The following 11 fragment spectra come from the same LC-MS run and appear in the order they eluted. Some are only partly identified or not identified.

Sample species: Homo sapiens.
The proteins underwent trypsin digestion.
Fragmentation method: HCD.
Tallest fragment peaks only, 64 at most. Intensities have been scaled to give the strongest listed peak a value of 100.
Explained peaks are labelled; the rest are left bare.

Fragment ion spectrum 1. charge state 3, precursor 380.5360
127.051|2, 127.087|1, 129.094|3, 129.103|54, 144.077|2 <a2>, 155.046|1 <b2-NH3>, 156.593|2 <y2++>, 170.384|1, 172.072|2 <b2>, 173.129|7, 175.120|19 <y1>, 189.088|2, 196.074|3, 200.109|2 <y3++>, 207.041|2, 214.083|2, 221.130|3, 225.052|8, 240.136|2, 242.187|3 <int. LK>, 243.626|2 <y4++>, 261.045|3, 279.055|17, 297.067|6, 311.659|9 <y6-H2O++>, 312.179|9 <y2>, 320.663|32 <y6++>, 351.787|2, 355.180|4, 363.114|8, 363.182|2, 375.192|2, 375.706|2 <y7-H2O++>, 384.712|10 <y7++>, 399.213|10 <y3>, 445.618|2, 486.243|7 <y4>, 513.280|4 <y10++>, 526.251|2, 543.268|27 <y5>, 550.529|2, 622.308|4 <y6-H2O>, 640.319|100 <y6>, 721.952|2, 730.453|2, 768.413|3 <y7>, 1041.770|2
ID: NGSLKPGSSHR, 99%
Bond coverage: 9 of 10
Protein: Tyrosine-protein kinase BTK (BTK, Q06187)
Protein's organism: Homo sapiens
Order not shown by the fragments: S3-L4

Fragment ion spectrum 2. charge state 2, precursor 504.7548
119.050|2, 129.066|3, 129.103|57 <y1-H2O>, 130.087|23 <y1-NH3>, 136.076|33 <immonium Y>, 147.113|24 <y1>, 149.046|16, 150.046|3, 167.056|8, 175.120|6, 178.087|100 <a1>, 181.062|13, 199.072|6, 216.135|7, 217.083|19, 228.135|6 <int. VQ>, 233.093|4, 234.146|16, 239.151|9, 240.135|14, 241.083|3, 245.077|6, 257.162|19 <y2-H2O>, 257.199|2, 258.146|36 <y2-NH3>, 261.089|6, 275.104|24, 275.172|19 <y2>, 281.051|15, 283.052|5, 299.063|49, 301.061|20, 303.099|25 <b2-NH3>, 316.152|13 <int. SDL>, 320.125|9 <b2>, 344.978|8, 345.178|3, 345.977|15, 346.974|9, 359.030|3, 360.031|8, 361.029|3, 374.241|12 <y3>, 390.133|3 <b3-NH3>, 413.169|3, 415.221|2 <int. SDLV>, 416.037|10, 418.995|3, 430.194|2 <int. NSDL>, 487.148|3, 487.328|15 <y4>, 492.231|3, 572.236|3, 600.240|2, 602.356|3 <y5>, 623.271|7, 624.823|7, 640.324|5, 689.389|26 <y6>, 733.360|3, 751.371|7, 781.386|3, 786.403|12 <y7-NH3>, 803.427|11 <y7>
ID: [Acetyl]-YNSDLVQK, 99%
Bond coverage: 7 of 7
Protein: Tyrosine-protein kinase BTK (BTK, Q06187)
Protein's organism: Homo sapiens
Order not shown by the fragments: none

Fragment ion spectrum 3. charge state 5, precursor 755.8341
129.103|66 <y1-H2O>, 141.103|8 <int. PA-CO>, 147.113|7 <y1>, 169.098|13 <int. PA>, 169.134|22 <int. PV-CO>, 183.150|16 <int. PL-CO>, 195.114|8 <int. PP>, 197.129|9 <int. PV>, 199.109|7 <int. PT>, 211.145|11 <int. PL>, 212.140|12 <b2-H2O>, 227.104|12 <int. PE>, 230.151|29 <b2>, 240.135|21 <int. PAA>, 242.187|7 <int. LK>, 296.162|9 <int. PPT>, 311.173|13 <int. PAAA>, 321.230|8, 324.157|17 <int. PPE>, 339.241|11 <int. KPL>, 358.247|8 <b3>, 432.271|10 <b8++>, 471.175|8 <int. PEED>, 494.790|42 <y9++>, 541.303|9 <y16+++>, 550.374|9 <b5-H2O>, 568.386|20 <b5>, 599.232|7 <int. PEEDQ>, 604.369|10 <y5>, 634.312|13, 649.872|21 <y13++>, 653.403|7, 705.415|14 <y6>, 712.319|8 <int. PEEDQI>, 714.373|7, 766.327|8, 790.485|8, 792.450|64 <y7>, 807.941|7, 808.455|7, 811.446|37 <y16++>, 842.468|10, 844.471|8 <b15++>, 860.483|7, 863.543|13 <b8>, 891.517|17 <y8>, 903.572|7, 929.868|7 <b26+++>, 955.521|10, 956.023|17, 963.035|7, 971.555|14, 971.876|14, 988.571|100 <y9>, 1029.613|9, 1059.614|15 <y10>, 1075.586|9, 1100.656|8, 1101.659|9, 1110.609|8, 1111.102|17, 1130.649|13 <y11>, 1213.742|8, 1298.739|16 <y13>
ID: TKKPLPPTPEEDQILKKPLPPEPAAAPVSTSELKK, 90%
Bond coverage: 15 of 34
Protein: Tyrosine-protein kinase BTK (BTK, Q06187)
Protein's organism: Homo sapiens
Order not shown by the fragments: T1-K2, P4-L5, P6-T8, P9-L15, K16-L19, P20-E22, P23-A24, S31-K34

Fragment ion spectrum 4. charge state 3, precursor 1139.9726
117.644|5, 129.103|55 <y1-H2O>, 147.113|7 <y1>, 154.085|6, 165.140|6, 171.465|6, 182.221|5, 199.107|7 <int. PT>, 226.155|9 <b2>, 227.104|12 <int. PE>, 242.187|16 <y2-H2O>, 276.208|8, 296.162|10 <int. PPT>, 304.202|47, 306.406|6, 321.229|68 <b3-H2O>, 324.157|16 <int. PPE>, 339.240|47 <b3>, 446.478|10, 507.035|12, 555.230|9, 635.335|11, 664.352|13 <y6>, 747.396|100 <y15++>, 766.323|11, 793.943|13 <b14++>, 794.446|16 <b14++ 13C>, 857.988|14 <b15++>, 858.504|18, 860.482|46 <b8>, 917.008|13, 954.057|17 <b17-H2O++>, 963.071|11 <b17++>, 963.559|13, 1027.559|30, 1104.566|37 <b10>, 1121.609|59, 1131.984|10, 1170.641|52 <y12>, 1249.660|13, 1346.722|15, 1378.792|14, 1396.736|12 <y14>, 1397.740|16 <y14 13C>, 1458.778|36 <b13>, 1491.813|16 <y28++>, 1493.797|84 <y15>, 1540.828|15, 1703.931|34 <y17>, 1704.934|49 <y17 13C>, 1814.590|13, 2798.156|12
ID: KPLPPTPEEDQILKKPLPPEPAAAPVSTSELK, 90%
Bond coverage: 13 of 31
Protein: Tyrosine-protein kinase BTK (BTK, Q06187)
Protein's organism: Homo sapiens
Order not shown by the fragments: K1-P2, P5-E8, E9-D10, Q11-L13, P16-L17, P19-E20, P21-V26, S27-L31

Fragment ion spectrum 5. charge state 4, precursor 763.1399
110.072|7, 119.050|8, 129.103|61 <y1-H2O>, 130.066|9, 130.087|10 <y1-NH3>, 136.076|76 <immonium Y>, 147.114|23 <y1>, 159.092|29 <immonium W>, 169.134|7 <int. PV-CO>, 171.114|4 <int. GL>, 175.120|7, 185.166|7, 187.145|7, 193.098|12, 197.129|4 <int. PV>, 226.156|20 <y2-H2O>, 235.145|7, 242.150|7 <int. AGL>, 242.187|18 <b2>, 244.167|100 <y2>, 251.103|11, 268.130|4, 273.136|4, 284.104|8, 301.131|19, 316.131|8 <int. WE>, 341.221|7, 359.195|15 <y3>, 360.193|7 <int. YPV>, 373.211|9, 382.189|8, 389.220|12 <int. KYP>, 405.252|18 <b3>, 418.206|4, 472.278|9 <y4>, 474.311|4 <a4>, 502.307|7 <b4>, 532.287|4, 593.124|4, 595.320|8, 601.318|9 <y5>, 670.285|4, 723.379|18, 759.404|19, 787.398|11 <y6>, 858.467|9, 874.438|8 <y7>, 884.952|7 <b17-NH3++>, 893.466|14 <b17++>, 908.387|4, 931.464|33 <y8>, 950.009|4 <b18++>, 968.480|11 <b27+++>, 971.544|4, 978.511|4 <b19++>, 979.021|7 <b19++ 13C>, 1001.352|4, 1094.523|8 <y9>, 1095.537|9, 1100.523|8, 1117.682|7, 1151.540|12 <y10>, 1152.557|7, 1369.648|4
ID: LKYPVSQQNKN[Deamidated]APSTAGLGYGSWEIDPK, 35% / LKYPVSQQN[Deamidated]KNAPSTAGLGYGSWEIDPK, 25% / LKYPVSQ[Deamidated]QNKNAPSTAGLGYGSWEIDPK, 20% / LKYPVSQQ[Deamidated]NKNAPSTAGLGYGSWEIDPK, 15%
Protein: Tyrosine-protein kinase BTK (BTK, Q06187)
Protein's organism: Homo sapiens

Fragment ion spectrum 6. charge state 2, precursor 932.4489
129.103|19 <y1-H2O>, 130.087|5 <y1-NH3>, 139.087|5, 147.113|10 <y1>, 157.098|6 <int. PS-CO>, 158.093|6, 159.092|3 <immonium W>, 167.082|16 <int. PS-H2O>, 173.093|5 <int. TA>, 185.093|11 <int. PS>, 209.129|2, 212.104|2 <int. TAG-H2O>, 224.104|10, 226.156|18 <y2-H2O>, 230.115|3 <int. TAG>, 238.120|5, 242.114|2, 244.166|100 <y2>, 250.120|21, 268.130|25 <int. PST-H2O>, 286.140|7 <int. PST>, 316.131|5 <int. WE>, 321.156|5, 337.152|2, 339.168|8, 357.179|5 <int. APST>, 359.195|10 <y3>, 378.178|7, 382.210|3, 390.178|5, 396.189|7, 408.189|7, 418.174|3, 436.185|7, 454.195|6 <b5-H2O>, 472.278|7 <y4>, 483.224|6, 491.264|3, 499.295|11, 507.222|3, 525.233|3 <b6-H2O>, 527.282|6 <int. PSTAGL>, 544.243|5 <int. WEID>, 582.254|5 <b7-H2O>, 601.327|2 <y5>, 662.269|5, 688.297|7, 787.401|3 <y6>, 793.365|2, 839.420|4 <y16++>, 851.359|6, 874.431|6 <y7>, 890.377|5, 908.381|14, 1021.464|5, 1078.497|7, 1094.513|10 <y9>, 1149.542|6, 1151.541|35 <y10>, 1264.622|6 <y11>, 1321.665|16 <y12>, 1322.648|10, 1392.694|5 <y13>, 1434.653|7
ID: N[Deamidated]APSTAGLGYGSWEIDPK, 90% / NAPSTAGLGYGSWEIDPK at M+1, 10%
Bond coverage: 13 of 17
Protein: Tyrosine-protein kinase BTK (BTK, Q06187)
Protein's organism: Homo sapiens
Order not shown by the fragments: N1-A2, P3-T5, Y10-G11

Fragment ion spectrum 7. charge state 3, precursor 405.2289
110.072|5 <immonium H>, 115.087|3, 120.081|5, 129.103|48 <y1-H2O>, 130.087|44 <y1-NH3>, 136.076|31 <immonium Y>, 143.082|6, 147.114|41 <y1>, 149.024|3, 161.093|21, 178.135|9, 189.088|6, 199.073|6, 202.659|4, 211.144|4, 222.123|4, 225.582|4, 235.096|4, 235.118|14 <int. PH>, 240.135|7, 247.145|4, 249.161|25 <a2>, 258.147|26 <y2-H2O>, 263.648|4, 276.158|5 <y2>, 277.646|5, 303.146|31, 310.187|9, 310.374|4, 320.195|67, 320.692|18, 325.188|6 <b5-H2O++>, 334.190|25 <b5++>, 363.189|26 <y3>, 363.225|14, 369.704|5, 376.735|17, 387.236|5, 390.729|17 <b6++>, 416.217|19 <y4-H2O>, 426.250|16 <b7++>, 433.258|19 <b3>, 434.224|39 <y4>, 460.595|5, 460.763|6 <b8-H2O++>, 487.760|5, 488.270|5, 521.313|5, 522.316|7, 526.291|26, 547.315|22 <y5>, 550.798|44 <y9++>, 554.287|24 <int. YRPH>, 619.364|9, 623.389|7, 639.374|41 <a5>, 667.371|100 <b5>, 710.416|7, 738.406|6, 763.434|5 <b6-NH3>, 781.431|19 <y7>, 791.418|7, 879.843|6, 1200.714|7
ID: LYRPHLASEK, 99%
Bond coverage: 7 of 9
Protein: Tyrosine-protein kinase BTK (BTK, Q06187)
Protein's organism: Homo sapiens
Order not shown by the fragments: Y2-R3, P4-H5

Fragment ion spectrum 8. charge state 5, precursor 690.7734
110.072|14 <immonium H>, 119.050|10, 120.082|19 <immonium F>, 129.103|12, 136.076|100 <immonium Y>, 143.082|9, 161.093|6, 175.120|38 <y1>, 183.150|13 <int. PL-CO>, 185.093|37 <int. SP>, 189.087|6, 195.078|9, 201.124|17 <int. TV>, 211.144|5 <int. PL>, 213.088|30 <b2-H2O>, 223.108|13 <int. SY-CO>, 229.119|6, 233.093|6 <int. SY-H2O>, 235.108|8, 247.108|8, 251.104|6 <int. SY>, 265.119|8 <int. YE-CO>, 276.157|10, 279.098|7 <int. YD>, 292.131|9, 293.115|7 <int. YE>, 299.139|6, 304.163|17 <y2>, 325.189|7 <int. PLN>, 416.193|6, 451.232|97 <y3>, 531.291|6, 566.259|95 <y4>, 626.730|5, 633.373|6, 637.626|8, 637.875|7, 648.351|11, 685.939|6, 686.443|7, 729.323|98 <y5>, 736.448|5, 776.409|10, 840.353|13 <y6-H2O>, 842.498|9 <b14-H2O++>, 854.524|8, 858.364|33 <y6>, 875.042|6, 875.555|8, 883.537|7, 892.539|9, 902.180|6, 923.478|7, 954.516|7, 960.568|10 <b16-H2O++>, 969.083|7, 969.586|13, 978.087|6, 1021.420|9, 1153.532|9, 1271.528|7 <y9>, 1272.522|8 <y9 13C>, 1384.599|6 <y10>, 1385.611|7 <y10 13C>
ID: [Acetyl]-TSPLNFKKRLFLLTVHKLSYYEYDFER, 90%
Bond coverage: 8 of 26
Protein: Tyrosine-protein kinase BTK (BTK, Q06187)
Protein's organism: Homo sapiens
Order not shown by the fragments: T1-K17, S19-Y21

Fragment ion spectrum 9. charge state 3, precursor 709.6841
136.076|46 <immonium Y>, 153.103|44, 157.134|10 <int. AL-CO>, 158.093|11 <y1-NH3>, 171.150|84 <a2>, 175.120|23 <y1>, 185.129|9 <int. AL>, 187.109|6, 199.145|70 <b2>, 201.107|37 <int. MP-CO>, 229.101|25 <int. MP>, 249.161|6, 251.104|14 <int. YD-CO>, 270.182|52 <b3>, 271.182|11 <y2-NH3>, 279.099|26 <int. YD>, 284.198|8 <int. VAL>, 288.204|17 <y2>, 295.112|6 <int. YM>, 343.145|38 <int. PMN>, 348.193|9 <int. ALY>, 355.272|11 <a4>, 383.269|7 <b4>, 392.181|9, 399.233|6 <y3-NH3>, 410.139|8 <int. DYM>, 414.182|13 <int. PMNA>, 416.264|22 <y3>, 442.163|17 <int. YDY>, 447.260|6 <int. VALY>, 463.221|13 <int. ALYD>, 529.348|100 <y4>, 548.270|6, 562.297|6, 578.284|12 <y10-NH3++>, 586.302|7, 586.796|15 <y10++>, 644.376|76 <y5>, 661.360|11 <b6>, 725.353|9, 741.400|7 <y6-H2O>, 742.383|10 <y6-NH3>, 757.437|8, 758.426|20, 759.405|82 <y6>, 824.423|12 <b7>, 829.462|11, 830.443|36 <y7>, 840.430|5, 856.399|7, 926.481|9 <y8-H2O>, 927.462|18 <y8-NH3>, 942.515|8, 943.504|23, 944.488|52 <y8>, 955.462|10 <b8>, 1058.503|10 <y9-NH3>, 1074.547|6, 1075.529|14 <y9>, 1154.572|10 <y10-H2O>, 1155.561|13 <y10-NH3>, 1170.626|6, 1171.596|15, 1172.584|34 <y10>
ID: VVALYDYMPMNAN[Deamidated]DLQLR, 99%
Bond coverage: 15 of 17
Protein: Tyrosine-protein kinase BTK (BTK, Q06187)
Protein's organism: Homo sapiens
Order not shown by the fragments: Y5-D6

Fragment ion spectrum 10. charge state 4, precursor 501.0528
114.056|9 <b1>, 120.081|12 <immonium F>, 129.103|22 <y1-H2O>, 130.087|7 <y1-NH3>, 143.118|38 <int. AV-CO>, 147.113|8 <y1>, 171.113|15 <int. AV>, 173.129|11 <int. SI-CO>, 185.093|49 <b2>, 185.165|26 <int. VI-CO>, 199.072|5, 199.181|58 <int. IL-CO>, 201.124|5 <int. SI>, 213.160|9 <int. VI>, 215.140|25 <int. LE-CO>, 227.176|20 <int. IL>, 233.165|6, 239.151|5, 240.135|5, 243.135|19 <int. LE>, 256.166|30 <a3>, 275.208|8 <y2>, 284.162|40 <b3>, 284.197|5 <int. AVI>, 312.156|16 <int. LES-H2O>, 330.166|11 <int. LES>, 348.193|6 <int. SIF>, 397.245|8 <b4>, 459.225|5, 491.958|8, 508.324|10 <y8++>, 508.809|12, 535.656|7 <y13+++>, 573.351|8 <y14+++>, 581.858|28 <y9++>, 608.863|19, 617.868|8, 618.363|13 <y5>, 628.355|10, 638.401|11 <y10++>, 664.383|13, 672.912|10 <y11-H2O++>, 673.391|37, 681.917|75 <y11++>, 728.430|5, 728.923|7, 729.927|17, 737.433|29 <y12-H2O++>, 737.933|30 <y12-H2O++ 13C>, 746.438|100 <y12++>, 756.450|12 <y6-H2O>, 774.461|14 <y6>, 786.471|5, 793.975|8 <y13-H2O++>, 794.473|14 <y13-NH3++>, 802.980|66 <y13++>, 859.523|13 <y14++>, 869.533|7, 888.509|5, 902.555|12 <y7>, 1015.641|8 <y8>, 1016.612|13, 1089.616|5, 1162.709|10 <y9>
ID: [Acetyl]-AAVILESIFLKRSQQKK, 99%
Bond coverage: 14 of 16
Protein: Tyrosine-protein kinase BTK (BTK, Q06187)
Protein's organism: Homo sapiens
Order not shown by the fragments: S13-Q15

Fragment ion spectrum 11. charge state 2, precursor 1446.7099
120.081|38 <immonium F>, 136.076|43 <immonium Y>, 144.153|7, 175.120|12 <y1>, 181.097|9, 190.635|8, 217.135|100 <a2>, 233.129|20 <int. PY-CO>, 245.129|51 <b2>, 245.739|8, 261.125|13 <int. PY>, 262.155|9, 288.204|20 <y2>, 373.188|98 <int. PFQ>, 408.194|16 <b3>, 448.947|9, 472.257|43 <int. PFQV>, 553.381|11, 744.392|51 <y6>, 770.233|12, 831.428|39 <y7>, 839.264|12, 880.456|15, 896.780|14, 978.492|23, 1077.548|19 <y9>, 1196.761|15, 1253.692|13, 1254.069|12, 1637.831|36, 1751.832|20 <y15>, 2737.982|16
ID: FPYPFQVVYDEGPLYVFSPTEELR, 90%
Bond coverage: 8 of 23
Protein: Tyrosine-protein kinase BTK (BTK, Q06187)
Protein's organism: Homo sapiens
Order not shown by the fragments: F1-P2, P4-Y9, D10-Y15, V16-F17, P19-E22